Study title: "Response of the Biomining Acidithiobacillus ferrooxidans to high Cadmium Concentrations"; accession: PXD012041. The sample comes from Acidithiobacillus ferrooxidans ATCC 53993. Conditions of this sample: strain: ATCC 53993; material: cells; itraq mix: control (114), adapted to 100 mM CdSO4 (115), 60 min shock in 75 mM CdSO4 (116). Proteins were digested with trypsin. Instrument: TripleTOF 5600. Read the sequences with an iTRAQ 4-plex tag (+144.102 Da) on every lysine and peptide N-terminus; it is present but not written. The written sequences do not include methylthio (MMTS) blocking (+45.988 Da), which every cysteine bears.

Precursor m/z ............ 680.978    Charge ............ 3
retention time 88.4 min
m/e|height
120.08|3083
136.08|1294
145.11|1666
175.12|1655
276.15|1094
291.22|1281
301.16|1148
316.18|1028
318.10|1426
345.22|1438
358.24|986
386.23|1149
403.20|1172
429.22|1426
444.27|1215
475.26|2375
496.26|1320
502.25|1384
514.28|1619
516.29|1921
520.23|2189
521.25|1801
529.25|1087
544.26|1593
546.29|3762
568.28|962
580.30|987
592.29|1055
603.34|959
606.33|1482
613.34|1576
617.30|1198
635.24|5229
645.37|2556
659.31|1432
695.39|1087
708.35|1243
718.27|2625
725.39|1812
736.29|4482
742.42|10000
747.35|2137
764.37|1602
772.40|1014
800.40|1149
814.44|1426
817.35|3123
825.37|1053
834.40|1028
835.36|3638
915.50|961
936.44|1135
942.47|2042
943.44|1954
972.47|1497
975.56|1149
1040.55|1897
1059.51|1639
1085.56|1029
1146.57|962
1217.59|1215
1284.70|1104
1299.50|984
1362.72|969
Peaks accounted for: 175.12 is y1 +R; 475.26 is y4 +TAQ; 546.29 is y5 +A; 645.37 is y6 +V; 742.42 is y7 +P; 429.22 is y8^2+ +D; 972.47 is y9 +D; 1059.51 is y10 +S; 276.15 is b1 +M; 635.24 is b4 +EDD; 736.29 is b5 +T; 835.36 is b6 +V; 1299.50 is b10; 725.39 is y7-17; 521.25 is y10-18^2+; 718.27 is b5-18; 817.35 is b6-18; 120.08 is imm(F); 145.11 is tag ion
Putative peptide: MEDDTVFSDDPVATAQR [99%]
PTMs: only the fixed ones; Explained intensity: 48%; Bond coverage: 12 of 16; Observed mass: 2039.912 Da